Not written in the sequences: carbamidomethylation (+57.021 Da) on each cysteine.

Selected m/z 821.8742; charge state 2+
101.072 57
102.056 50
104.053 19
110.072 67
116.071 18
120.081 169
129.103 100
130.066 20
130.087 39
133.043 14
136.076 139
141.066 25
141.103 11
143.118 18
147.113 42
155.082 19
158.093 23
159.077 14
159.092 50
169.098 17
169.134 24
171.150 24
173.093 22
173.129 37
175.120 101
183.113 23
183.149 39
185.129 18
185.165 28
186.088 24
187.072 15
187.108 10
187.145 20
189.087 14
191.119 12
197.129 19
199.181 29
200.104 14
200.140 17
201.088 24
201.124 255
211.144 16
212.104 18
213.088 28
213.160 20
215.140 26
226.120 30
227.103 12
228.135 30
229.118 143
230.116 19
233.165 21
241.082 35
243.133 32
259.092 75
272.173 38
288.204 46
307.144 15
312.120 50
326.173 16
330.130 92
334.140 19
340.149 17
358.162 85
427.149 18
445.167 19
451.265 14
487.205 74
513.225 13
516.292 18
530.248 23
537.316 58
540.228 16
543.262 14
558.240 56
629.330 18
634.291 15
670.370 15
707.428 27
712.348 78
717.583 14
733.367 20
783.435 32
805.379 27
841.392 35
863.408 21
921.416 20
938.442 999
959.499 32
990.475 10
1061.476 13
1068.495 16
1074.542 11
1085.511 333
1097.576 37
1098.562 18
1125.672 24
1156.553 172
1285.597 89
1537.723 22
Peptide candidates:
- DLEEAFPECTYLR	99%
Molecular formula: C72H107N17O25S
Mass error: -0.4 ppm
Matched intensity: 68%
Cleavages seen: 10 of 12
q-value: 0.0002
Protein: Post-transcriptional regulator MKT1 (MKT1, Q587E3)
Location: 665-677
Organism: Trypanosoma brucei
Neutral mass: 1641.734 Da
Stretches of unproven order: D1-L2, C9-T10
Peak assignments: 102.056 [immonium E], 120.081 [immonium F], 133.043 [immonium C(cam)], 136.076 [immonium Y], 158.093 [y1-NH3], 173.093 [int. EA-CO], 175.120 [y1], 201.088 [int. EA], 201.124 [a2], 215.140 [int. LE-CO], 227.103 [int. PE], 229.118 [b2], 241.082 [int. EE-H2O], 243.133 [int. LE], 259.092 [int. EE], 288.204 [y2], 312.120 [int. EEA-H2O], 330.130 [int. EEA], 340.149 [b3-H2O], 358.162 [b3], 451.265 [y3], 487.205 [b4], 530.248 [a5], 540.228 [b5-H2O], 543.262 [y8^2], 558.240 [b5], 634.291 [y10-H2O^2], 712.348 [y5], 841.392 [y6], 921.416 [y7-NH3], 938.442 [y7], 1068.495 [y8-NH3], 1085.511 [y8], 1156.553 [y9], 1285.597 [y10]

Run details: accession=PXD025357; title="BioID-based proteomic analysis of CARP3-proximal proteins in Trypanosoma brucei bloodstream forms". organism=Trypanosoma brucei. The sample: material: cells; time: bloodstream form. The protease used was trypsin. The data come from Q Exactive. The software merged each recognised isotope cluster into one peak at charge 1.